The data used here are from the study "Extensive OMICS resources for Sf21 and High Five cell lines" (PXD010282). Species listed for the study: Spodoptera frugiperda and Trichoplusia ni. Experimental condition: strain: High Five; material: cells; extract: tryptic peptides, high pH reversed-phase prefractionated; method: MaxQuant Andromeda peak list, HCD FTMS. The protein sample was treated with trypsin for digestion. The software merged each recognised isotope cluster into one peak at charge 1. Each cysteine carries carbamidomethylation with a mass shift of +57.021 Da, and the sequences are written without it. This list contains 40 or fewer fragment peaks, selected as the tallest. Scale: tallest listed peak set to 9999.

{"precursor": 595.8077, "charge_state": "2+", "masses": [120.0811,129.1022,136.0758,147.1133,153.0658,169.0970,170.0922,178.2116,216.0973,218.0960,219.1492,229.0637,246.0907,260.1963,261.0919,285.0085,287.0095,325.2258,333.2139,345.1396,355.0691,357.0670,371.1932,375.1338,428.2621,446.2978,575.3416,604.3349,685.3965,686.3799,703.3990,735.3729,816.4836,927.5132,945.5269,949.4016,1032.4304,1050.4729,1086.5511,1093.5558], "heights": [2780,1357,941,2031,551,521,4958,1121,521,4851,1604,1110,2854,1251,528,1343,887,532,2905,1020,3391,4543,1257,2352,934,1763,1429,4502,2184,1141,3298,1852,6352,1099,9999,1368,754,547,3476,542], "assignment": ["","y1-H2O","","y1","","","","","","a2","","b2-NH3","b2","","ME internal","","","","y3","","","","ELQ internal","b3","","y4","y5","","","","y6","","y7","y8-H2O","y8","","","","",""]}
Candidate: NMELQEISVK, 99%
Mods: none
Elemental formula: C50H87N13O18S
Explained intensity: 50%